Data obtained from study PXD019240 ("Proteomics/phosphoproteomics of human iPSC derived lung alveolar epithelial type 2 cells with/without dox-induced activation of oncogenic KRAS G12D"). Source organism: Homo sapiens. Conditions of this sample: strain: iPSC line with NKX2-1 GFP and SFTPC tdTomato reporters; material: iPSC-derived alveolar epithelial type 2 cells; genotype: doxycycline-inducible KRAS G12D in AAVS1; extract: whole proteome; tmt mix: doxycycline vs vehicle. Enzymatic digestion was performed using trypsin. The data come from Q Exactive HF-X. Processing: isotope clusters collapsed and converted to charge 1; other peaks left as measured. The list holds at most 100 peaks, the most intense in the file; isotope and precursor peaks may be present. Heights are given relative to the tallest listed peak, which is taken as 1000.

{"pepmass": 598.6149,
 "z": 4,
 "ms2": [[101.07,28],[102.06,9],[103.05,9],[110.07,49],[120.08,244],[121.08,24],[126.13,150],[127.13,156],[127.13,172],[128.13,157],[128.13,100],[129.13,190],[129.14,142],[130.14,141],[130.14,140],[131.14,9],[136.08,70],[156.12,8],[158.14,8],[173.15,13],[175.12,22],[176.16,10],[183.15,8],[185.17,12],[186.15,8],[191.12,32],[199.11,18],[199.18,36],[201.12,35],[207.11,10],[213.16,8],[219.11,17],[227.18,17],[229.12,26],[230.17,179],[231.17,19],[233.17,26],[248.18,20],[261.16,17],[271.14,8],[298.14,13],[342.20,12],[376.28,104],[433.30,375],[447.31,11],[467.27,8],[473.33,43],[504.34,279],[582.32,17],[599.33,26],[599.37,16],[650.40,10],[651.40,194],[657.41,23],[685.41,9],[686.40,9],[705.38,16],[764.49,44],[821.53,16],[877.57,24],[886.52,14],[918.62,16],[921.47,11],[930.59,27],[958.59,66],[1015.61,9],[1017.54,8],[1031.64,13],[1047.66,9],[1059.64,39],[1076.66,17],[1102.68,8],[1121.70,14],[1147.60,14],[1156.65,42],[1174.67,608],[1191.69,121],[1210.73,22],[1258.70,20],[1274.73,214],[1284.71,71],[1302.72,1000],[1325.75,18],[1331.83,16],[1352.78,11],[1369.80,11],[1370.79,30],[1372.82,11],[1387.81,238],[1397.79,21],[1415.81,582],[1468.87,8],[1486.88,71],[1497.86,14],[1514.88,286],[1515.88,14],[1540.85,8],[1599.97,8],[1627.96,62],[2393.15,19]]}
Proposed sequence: [TMT6plex]-FK[TMT6plex]SHTDQLVLIFAGK[TMT6plex]
Posterior probability: 99%
Elemental formula: C104[13C]12H186N23[15N]3O27
Precursor error: +0.4 ppm
Bond coverage: 12 of 14
Protein: Ubiquilin-1 (UBQLN1, Q9UMX0)
Protein's organism: Homo sapiens
Matched peaks: 376.28 = y1; 433.30 = y2; 504.34 = y3; 651.40 = y4; 764.49 = y5; 877.57 = y6; 821.53 = b3; 958.59 = b4; 1059.64 = b5; 1174.67 = b6; 1302.72 = b7; 1415.81 = b8; 1514.88 = b9; 1627.96 = b10; 1156.65 = b6-18; 1284.71 = b7-18; 1397.79 = b8-18; 1497.86 = b9-17; 930.59 = a4; 1031.64 = a5; 1274.73 = a7; 1387.81 = a8; 1486.88 = a9; 1599.97 = a10; 185.17 = int. LV-28; 191.12 = int. FA-28; 199.18 = int. LI-28; 213.16 = int. LV; 219.11 = int. FA; 227.18 = int. LI; 233.17 = int. IF-28; 261.16 = int. IF; 101.07 = imm(Q); 110.07 = imm(H); 120.08 = imm(F); 230.17 = whole tag; 126.13 = reporter; 127.13 = reporter; 127.13 = reporter; 128.13 = reporter; 128.13 = reporter; 129.13 = reporter; 129.14 = reporter; 130.14 = reporter; 130.14 = reporter; 131.14 = reporter; 121.08 = imm(F) isotope; 231.17 = whole tag isotope; 1515.88 = b9 isotope